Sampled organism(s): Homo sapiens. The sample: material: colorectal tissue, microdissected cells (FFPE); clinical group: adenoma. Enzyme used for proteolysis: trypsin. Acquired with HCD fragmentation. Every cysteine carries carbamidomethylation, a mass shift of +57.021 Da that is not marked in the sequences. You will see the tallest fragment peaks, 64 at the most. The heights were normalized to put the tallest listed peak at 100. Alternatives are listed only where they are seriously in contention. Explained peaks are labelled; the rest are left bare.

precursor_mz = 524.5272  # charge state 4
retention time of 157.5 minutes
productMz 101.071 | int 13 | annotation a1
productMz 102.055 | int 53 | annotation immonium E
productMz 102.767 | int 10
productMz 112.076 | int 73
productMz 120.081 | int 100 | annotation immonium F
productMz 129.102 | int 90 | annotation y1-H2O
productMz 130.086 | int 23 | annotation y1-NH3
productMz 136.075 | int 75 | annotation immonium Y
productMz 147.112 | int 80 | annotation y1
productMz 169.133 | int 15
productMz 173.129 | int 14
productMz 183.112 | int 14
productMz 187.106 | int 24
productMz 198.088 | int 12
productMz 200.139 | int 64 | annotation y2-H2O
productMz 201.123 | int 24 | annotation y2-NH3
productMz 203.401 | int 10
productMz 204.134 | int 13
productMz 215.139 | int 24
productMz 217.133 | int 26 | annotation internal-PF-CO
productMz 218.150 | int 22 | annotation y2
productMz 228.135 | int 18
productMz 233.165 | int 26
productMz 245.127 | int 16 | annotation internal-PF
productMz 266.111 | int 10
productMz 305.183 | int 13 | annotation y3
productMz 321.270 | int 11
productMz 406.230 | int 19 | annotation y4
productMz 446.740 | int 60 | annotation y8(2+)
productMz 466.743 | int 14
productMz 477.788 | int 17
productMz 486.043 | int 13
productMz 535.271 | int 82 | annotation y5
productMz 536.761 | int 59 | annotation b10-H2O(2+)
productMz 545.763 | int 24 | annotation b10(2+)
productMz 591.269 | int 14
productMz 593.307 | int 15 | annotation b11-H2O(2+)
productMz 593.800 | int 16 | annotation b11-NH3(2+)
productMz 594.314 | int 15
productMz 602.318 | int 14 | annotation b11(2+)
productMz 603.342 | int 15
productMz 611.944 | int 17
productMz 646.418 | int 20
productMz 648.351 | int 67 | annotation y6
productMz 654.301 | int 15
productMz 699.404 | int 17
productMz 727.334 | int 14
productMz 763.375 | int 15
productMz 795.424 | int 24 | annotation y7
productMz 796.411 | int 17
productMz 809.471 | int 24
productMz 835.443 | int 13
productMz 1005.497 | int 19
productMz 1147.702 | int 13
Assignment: QAQDLARSYGIPFIETSAK, probability 0.99
PTMs: none | Calculated monoisotopic mass: 2094.0746 Da | Mass error: +2.4 ppm | Bond coverage: 9 of 18 | Measured neutral mass: 2094.080 Da | Order not fixed by the main ion series: Q1-G10